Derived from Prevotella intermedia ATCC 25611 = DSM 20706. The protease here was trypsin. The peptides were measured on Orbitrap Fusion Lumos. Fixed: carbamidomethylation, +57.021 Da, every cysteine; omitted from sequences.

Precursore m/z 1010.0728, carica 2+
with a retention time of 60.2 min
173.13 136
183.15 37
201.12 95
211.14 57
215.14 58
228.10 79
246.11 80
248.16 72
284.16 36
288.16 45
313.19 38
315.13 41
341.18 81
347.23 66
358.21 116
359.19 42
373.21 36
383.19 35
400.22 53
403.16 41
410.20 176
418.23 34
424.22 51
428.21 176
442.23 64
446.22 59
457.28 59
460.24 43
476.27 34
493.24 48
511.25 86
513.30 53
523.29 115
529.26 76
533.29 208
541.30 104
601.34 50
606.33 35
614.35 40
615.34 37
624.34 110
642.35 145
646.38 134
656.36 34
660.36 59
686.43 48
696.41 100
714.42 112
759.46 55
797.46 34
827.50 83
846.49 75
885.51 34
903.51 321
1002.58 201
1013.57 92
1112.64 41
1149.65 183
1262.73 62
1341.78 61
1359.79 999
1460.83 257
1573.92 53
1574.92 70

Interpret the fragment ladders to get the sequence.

The precursor, m/z 1010.0728 with charge state 2+, has neutral mass 2018.131 Da.

From a start of water plus a proton (19.018), the y ions read from the C-terminal end:
y2 248.16: +229.14 = a gap, perhaps K + T
y3 347.23: +99.07 = V
y4 476.27: +129.04 = E
y5 533.29: +57.02 = G
y6 646.38: +113.09 = L/I
y7 759.46: +113.08 = L/I
y8 846.49: +87.03 = S
y9 903.51: +57.02 = G
y10 1002.58: +99.07 = V
y11 1149.65: +147.07 = F
y12 1262.73: +113.08 = L/I
y13 1359.79: +97.06 = P
y14 1460.83: +101.04 = T
y15 1573.92: +113.09 = L/I
Gap between the last y ion and the whole peptide (MH+): 445.22 = residues left unassigned

b-ion series, N-terminus onward, starting at 1.007 (a proton):
b2 201.12: +200.11 = a gap, perhaps L/I + S, or T + V
b3 288.16: +87.04 = S
b5 446.22: +158.06 = a gap, perhaps A + S, or G + T
b7 660.36: +214.14 = a gap, perhaps L/I + T

Combined: <gap 200.11>S<gap 158.06>LTPLFVGSLLGEV<gap 229.14>. These steps give only the mass of each gap. I and L are not distinguished.

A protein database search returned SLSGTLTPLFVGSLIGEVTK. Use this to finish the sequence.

200.11 = SL (calculated 200.116)
158.06 = GT (calculated 158.069)
229.14 = TK (calculated 229.143)
Peptide mass: 2018.130 Da (calculated).

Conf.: near certain, 99%
Fragment assignments: y2 = 248.16 | y3 = 347.23 | y4 = 476.27 | y5 = 533.29 | y6 = 646.38 | y7 = 759.46 | y8 = 846.49 | y9 = 903.51 | y10 = 1002.58 | y11 = 1149.65 | y12 = 1262.73 | y13 = 1359.79 | y14 = 1460.83 | y15 = 1573.92 | b2 = 201.12 | b3 = 288.16 | b5 = 446.22 | b7 = 660.36 | y9-H2O = 885.51 | y13-H2O = 1341.78 | b5-H2O = 428.21 | b6-H2O = 541.30 | b7-H2O = 642.35 | a2 = 173.13 | a5 = 418.23 | internal-PL-CO = 183.15 | internal-PL = 211.14 | internal-TL = 215.14 | internal-SGT-H2O = 228.10 | internal-SGT = 246.11 | internal-PLF = 358.21 | internal-LSGT = 359.19 | internal-GTLT = 373.21 | internal-PLFV = 457.28 | internal-PLFVGS = 601.34 | y15 iso1 = 1574.92